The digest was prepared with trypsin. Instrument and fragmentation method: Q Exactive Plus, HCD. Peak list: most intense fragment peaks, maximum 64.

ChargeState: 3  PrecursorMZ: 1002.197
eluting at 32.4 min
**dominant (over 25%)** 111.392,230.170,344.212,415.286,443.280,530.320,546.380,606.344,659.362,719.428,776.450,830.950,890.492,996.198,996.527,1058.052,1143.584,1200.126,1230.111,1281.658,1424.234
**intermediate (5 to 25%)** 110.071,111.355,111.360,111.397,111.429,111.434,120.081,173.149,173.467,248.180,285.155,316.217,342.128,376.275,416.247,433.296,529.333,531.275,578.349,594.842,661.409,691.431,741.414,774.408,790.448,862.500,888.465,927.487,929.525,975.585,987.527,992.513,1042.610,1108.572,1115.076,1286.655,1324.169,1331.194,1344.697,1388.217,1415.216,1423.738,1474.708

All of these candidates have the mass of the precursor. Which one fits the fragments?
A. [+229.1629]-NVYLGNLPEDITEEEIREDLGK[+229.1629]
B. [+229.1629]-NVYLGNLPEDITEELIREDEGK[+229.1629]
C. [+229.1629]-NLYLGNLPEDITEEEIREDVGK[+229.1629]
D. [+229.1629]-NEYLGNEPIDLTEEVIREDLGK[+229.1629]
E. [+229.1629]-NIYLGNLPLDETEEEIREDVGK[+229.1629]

It is A, [+229.1629]-NVYLGNLPEDITEEEIREDLGK[+229.1629].

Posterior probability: 0.98
Fragment ions: {"376.275": "y1+", "433.296": "y2+", "546.380": "y3+", "661.409": "y4+", "790.448": "y5+", "530.320": "y7++", "594.842": "y8++", "659.362": "y9++", "774.408": "y11++", "830.950": "y12++", "888.465": "y13++", "1058.052": "y16++", "1115.076": "y17++", "1143.584": "y18++", "1200.126": "y19++", "1281.658": "y20++", "1331.194": "y21++", "344.212": "b1+", "443.280": "b2+", "606.344": "b3+", "719.428": "b4+", "776.450": "b5+", "890.492": "b6+", "1344.697": "b10+", "1230.111": "b19++", "1286.655": "b20++", "929.525": "y6-NH3+", "1042.610": "y7-NH3+", "992.513": "y15-H2O++", "316.217": "a1+", "415.286": "a2+", "578.349": "a3+", "691.431": "a4+", "862.500": "a6+", "996.198": "precursor-H2O+++", "996.527": "precursor-NH3+++", "285.155": "internal LGN", "342.128": "internal PED", "230.170": "cleaved tag"}